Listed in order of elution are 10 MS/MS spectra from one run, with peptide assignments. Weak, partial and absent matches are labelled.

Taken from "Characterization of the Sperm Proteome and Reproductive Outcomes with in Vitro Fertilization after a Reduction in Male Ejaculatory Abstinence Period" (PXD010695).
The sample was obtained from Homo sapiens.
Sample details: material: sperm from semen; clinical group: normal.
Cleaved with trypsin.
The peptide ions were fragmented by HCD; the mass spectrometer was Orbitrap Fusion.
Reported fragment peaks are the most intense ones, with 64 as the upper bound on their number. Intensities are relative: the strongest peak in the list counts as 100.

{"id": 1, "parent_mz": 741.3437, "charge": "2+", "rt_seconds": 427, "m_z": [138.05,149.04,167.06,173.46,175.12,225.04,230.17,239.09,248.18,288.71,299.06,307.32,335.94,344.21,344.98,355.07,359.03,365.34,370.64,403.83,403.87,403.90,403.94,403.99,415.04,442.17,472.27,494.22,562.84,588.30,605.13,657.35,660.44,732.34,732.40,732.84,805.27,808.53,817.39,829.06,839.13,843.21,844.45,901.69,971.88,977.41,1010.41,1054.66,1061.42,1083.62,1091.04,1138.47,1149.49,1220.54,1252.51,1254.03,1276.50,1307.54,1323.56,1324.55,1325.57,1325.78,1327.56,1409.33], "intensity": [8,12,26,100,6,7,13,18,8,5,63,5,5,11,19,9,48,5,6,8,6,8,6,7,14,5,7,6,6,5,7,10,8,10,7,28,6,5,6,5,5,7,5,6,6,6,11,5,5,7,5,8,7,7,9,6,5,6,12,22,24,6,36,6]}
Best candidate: [+229.1629]-NQGQC[+57.0215]C[+57.0215]TAASR
Match probability: 90%
PTMs: a TMT 6/10/11-plex tag on the N-terminus, carbamidomethylation on C5 and carbamidomethylation on C6
Monoisotopic mass: 1480.6714 Da
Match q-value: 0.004
Species: Homo sapiens
Neutral mass: 1480.673 Da
Residues the ladder does not order: G3-Q4, T7-A8
Interpreted peaks:
- 732.84: prec-NH3²⁺
- 230.17: tag ion
- 1010.41: y9
- 344.21: b1
- 732.34: prec-H2O²⁺
- 657.35: b4
- 1138.47: y10
- 1149.49: b8
- 1220.54: b9
- 472.27: b2
- 977.41: b6
- 817.39: b5
- 175.12: y1
- 1061.42: b7-NH3

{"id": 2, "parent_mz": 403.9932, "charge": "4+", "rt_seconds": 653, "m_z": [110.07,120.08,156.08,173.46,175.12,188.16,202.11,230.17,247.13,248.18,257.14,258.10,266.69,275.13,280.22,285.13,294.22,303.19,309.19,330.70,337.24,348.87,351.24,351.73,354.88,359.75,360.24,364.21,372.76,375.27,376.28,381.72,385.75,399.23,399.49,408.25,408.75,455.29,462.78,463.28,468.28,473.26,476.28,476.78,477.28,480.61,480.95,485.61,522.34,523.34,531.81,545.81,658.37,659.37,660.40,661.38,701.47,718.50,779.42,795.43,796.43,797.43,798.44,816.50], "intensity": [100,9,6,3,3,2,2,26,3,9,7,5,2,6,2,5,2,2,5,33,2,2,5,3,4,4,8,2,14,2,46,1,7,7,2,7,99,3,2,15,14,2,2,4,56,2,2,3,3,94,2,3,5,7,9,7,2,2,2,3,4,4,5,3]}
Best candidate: [+229.1629]-K[+229.1629]NN[+0.9840]HHFK[+229.1629]
Match probability: 95%
Also possible: [+229.1629]-K[+229.1629]N[+0.9840]NHHFK[+229.1629] (confidence 5%)
The fragments leave the site open.
PTMs: a TMT 6/10/11-plex tag on the N-terminus, a TMT 6/10/11-plex tag on K1, deamidation on N3 and a TMT 6/10/11-plex tag on K7
Monoisotopic mass: 1611.9454 Da
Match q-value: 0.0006
Species: Homo sapiens
Neutral mass: 1611.944 Da
Residues the ladder does not order: none
Interpreted peaks under the best match:
- 110.07: imm. H
- 408.75: b3²⁺
- 523.34: y2
- 477.28: b4²⁺
- 376.28: y1
- 330.70: y3²⁺
- 230.17: tag ion
- 468.28: b4-H2O²⁺
- 120.08: imm. F
- 660.40: y3
- 399.23: y4²⁺
- 257.14: internal HF-CO
- 275.13: internal HH
- 285.13: internal HF
- 351.24: b2²⁺
- 247.13: internal HH-CO
- 545.81: b5²⁺
- 816.50: b3
- 399.49: prec-H2O⁴⁺
- 364.21: b5³⁺
- 294.22: b1²⁺
- 701.47: b2

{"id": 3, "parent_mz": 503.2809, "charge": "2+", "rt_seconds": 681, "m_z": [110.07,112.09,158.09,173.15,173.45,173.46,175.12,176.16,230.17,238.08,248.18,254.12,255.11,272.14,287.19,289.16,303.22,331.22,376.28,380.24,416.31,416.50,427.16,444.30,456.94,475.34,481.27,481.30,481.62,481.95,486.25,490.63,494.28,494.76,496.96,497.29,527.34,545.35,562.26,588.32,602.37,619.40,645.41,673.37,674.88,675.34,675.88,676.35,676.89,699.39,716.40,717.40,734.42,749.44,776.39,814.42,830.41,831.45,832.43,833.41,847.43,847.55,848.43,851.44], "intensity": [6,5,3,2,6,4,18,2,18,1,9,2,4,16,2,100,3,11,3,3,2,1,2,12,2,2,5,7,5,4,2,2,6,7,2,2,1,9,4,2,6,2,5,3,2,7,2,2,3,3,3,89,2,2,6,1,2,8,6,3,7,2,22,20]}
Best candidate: [+229.1629]-TLTGN[+0.9840]NR
Match probability: 99%
PTMs: a TMT 6/10/11-plex tag on the N-terminus and deamidation on N5
Monoisotopic mass: 1004.5454 Da
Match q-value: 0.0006
Species: Homo sapiens
Neutral mass: 1004.547 Da
Residues the ladder does not order: none
Interpreted peaks:
- 289.16: y2
- 717.40: b5
- 230.17: tag ion
- 175.12: y1
- 272.14: y2-NH3
- 444.30: b2
- 331.22: b1
- 545.35: b3
- 831.45: b6
- 675.34: y6
- 494.76: prec-NH3²⁺
- 494.28: prec-H2O²⁺
- 602.37: b4
- 112.09: imm. R-NH3
- 562.26: y5
- 303.22: a1
- 158.09: y1-NH3
- 699.39: b5-H2O
- 416.31: a2
- 814.42: b6-NH3
- 527.34: b3-H2O

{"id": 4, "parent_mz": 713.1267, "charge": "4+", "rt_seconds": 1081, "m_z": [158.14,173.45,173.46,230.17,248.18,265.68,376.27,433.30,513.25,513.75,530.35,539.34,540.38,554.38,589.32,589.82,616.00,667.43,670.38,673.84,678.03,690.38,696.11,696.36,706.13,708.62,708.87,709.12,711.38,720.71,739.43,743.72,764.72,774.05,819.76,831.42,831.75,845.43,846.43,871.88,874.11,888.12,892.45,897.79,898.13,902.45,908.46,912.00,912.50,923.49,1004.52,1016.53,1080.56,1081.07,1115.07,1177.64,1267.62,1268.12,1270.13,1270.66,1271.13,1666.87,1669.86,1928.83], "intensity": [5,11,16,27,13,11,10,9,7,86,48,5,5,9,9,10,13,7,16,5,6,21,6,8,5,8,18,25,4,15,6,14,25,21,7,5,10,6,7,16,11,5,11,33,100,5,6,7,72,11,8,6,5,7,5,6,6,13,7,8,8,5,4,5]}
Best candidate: [+229.1629]-YK[+229.1629]K[+229.1629]PEC[+57.0215]QSDWQC[+57.0215]PGK[+229.1629], carrying a sodium ion in place of a proton (+21.982 Da) at an undetermined site
Match probability: 90%
Species: Homo sapiens
Neutral mass: 2848.478 Da
Interpreted peaks:
- 530.35: y3
- 230.17: tag ion
- 709.12: prec-NH3⁴⁺+i
- 690.38: y4
- 774.05: b12³⁺
- 708.87: prec-NH3⁴⁺
- 871.88: y12²⁺
- 720.71: b11³⁺
- 616.00: b9³⁺
- 923.49: b9²⁺
- 265.68: y3²⁺
- 376.27: y1
- 554.38: b3²⁺
- 433.30: y2
- 1004.52: y6
- 708.62: prec-H2O⁴⁺
- 819.76: y14³⁺
- 667.43: b5²⁺
- 1081.07: b11²⁺+i
- 1016.53: b10²⁺
- 678.03: b10³⁺
- 1080.56: b11²⁺

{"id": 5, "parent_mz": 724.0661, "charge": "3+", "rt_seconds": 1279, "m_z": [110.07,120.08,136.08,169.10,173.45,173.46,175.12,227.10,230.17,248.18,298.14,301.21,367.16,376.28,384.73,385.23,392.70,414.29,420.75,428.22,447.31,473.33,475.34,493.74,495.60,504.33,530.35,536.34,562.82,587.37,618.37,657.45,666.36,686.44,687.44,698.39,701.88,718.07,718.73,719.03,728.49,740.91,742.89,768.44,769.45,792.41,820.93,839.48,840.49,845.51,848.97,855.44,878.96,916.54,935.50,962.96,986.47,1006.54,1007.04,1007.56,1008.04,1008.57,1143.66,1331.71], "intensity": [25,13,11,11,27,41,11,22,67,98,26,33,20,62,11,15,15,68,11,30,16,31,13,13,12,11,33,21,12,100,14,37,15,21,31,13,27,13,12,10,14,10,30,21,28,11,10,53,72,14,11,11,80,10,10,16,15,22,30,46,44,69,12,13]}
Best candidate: [+229.1629]-ALPQEAPAPEASAVGGPK[+229.1629] with a sodium ion in place of a proton (+21.982 Da); the site is not settled
Match probability: 90%
Species: Homo sapiens
Neutral mass: 2169.176 Da
Interpreted peaks:
- 587.37: y4
- 878.96: y16²⁺
- 414.29: b2
- 230.17: tag ion
- 376.28: y1
- 839.48: b6
- 1007.56: b8
- 301.21: b1
- 530.35: y3
- 473.33: y2
- 701.88: y13²⁺
- 298.14: internal EAP
- 768.44: b5
- 686.44: y5
- 666.36: y12²⁺
- 718.07: prec-H2O³⁺
- 1331.71: y12
- 935.50: y17²⁺

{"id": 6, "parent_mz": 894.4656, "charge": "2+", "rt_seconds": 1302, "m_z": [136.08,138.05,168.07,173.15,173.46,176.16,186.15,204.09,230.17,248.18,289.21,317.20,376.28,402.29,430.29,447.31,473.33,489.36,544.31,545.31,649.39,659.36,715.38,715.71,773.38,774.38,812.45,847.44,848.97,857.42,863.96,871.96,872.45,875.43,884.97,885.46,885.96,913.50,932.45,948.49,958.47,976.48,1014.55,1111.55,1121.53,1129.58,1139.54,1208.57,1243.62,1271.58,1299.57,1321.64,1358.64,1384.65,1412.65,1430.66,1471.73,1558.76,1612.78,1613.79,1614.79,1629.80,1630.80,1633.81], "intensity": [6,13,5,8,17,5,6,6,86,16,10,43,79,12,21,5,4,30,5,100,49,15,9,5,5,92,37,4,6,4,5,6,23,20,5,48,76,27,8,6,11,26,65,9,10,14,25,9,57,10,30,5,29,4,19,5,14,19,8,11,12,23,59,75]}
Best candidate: [+229.1629]-SIN[+0.9840]NDTTYC[+57.0215]IK[+229.1629]
Match probability: 99%
PTMs: a TMT 6/10/11-plex tag on the N-terminus, deamidation on N3, carbamidomethylation on C9 and a TMT 6/10/11-plex tag on K11
Monoisotopic mass: 1786.9177 Da
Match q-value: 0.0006
Species: Homo sapiens
Neutral mass: 1786.917 Da
Residues the ladder does not order: none
Interpreted peaks:
- 545.31: b3
- 774.38: b5
- 230.17: tag ion
- 376.28: y1
- 885.96: prec-NH3²⁺
- 1014.55: y6
- 1243.62: y8
- 649.39: y3
- 885.46: prec-H2O²⁺
- 317.20: b1
- 812.45: y4
- 489.36: y2
- 1299.57: b9
- 1358.64: y9
- 913.50: y5
- 976.48: b7
- 1139.54: b8
- 430.29: b2
- 875.43: b6
- 1412.65: b10
- 659.36: b4
- 1471.73: y10
- 1129.58: y7
- 402.29: a2
- 958.47: b7-H2O
- 1271.58: a9
- 289.21: a1
- 1121.53: b8-H2O
- 1111.55: a8
- 948.49: a7
- 136.08: imm. Y
- 857.42: b6-H2O

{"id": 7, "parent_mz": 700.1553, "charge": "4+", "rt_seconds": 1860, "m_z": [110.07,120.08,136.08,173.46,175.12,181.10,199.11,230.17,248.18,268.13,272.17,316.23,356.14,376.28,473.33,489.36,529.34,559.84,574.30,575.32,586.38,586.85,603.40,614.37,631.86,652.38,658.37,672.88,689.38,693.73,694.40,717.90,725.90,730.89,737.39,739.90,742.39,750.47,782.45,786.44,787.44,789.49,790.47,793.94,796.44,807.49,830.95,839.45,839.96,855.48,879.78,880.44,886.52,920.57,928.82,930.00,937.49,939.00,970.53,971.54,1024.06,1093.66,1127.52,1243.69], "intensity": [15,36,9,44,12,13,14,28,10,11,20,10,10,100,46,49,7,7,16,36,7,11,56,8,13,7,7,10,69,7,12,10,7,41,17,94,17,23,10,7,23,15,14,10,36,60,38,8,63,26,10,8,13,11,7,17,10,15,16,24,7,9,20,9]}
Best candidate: [+229.1629]-K[+229.1629]FNGEDIDTISPTLGFNIK[+229.1629] with an M+1 precursor
Match probability: 90%
PTMs: a TMT 6/10/11-plex tag on the N-terminus, a TMT 6/10/11-plex tag on K1 and a TMT 6/10/11-plex tag on K19
Monoisotopic mass: 2795.5678 Da
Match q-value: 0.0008
Species: Homo sapiens
Neutral mass: 2796.592 Da (M+1 peak)
Residues the ladder does not order: K1-D6, P12-T13
Interpreted peaks:
- 376.28: y1
- 739.90: b9²⁺
- 689.38: b8²⁺
- 839.96: b11²⁺
- 807.49: y5
- 603.40: y3
- 489.36: y2
- 730.89: b9-H2O²⁺
- 830.95: b11-H2O²⁺
- 575.32: b6²⁺
- 120.08: imm. F
- 796.44: b10²⁺
- 230.17: tag ion
- 750.47: y4
- 787.44: b10-H2O²⁺
- 930.00: b13-H2O²⁺
- 939.00: b13²⁺
- 790.47: y5-NH3
- 199.11: internal PT
- 631.86: b7²⁺
- 181.10: internal PT-H2O
- 920.57: y6
- 559.84: y8²⁺
- 1024.06: b15²⁺
- 586.38: y3-NH3

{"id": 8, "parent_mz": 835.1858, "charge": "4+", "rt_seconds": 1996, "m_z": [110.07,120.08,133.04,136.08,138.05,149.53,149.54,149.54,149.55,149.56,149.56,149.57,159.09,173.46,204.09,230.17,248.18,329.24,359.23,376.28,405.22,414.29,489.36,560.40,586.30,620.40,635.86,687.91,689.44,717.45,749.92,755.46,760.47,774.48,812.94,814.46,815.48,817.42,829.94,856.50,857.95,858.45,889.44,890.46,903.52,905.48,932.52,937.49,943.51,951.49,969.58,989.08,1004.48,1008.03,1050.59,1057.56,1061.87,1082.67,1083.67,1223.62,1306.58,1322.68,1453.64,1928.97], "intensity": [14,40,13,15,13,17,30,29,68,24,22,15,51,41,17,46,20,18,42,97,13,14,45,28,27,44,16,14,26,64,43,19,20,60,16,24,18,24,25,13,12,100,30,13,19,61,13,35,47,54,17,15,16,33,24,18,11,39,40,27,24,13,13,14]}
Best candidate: [+229.1629]-K[+229.1629]GGFSFSTLDC[+57.0215]GWIVSDC[+57.0215]TAEALK[+229.1629] with an M+1 precursor
Match probability: 99%
PTMs: a TMT 6/10/11-plex tag on the N-terminus, a TMT 6/10/11-plex tag on K1, carbamidomethylation on C11, carbamidomethylation on C18 and a TMT 6/10/11-plex tag on K24
Monoisotopic mass: 3335.7139 Da
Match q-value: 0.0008
Species: Homo sapiens
Neutral mass: 3336.714 Da (M+1 peak)
Residues the ladder does not order: K1-T8, L9-D10, S16-T19
Interpreted peaks:
- 858.45: b12²⁺
- 376.28: y1
- 951.49: b13²⁺
- 159.09: imm. W
- 230.17: tag ion
- 489.36: y2
- 749.92: b10²⁺
- 120.08: imm. F
- 1008.03: b14²⁺
- 560.40: y3
- 1223.62: y9
- 689.44: y4
- 829.94: b11²⁺
- 760.47: y5
- 1057.56: b15²⁺
- 635.86: b8²⁺
- 1322.68: y10
- 133.04: imm. C(cam)

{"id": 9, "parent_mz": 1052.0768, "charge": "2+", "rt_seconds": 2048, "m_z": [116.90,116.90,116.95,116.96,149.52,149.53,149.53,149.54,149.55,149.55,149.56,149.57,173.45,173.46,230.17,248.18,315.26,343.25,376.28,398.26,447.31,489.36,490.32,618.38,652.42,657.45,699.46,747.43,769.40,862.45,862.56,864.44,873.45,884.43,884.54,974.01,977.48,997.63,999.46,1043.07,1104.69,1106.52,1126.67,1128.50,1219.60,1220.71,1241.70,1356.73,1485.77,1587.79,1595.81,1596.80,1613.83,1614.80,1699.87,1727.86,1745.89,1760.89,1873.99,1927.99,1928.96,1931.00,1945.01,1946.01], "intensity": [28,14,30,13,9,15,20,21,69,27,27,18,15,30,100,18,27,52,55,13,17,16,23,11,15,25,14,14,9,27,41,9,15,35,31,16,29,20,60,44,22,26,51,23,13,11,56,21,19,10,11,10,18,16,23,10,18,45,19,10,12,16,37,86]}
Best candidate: no confident match
Neutral mass: 2102.139 Da

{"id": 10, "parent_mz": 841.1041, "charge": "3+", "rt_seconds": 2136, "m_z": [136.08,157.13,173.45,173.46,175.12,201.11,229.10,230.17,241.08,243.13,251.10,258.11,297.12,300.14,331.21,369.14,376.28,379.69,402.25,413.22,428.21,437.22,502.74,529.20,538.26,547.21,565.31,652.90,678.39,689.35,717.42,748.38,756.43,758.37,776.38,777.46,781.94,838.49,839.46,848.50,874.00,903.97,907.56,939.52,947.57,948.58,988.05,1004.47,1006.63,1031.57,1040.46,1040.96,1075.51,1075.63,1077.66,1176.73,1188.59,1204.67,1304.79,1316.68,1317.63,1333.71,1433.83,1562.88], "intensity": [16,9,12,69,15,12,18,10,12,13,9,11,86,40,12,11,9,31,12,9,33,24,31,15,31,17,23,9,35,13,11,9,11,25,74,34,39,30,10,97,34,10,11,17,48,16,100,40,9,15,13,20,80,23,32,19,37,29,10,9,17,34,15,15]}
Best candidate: [+229.1629]-Q[-17.0265]GQYSPMAIEEQVAVIYAGVR
Match probability: 35%
Also possible: [+229.1629]-QGQ[-17.0265]YSPMAIEEQVAVIYAGVR (confidence 35%); something else (confidence 30%)
The fragments leave the site open.
Neutral mass: 2520.290 Da
Interpreted peaks under the best match:
- 848.50: y8
- 1075.51: b8
- 776.38: b5
- 947.57: y9
- 1004.47: b7
- 300.14: internal PMA
- 1188.59: b9
- 678.39: y6
- 1333.71: y12
- 777.46: y7
- 428.21: internal EQVA
- 1204.67: y11
- 758.37: b5-H2O
- 565.31: y5
- 1075.63: y10
- 229.10: internal PM
- 1317.63: b10
- 136.08: imm. Y
- 175.12: y1
- 243.13: internal IE
- 689.35: b4
- 331.21: y3
- 201.11: internal PM-CO
- 402.25: y4
- 258.11: internal EQ
- 230.17: tag ion
- 1316.68: y12-NH3
- 748.38: a5
- 251.10: internal YS
- 413.22: internal PMAI